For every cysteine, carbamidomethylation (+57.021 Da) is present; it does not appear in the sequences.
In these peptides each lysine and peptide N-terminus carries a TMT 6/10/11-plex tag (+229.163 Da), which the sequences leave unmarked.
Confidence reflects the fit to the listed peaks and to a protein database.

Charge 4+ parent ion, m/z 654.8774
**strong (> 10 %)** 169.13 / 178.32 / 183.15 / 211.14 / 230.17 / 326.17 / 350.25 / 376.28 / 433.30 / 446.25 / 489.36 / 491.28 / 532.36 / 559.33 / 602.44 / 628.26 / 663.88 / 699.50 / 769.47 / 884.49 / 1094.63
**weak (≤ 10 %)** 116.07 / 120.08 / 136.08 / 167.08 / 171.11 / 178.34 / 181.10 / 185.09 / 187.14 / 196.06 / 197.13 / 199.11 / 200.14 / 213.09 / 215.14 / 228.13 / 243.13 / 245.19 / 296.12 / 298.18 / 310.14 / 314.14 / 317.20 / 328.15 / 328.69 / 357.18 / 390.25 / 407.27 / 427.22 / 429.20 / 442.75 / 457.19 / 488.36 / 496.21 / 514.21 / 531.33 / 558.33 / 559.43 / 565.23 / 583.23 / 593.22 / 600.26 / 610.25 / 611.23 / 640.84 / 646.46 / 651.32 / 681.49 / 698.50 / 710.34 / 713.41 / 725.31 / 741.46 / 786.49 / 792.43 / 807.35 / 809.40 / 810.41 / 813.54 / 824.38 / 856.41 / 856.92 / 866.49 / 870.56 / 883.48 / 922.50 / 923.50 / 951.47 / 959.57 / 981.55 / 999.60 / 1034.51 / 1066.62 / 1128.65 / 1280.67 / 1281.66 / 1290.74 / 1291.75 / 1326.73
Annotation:
376.28 y1
489.36 y2
245.19 y2++
602.44 y3
699.50 y4
350.25 y4++
813.54 y5
870.56 y6
999.60 y7
1128.65 y8
1326.73 y10
663.88 y10++
713.41 y11++
317.20 b1
446.25 b2
559.33 b3
769.47 b5
884.49 b6
981.55 b7
1094.63 b8
1290.74 b10
681.49 y4-H2O
866.49 b6-H2O
531.33 a3
169.13 internal PV-CO
171.11 internal PT-CO
181.10 internal PT-H2O
183.15 internal LP-CO
185.09 internal DP-CO
197.13 internal PV
199.11 internal PT
211.14 internal LP
213.09 internal DP
215.14 internal EL-CO
243.13 internal EL
298.18 internal VPT
310.14 internal PTE-H2O
326.17 internal PLD
328.15 internal PTE
407.27 internal PLPV
427.22 internal VPTE
457.19 internal PTEE
514.21 internal PTEEG
628.26 internal PTEEGN
230.17 whole tag
1291.75 b10 isotope
Candidate: SELPLDPLPVPTEEGNPLLK
How sure: 99%
Modified residues: only the fixed ones
Calculated mass: 2615.4828 Da
Bonds covered: 17 of 19
From protein: Neutral amino acid transporter B(0) (SLC1A5, Q15758)
Residues: 503-522
Observed mass: 2615.480 Da

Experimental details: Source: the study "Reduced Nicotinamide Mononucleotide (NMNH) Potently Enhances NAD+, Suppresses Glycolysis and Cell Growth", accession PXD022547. The sample is from Homo sapiens. Sample details: material: cultured cells. Proteins were subjected to digestion with trypsin. Recorded with HCD fragmentation (instrument: Orbitrap Fusion Lumos).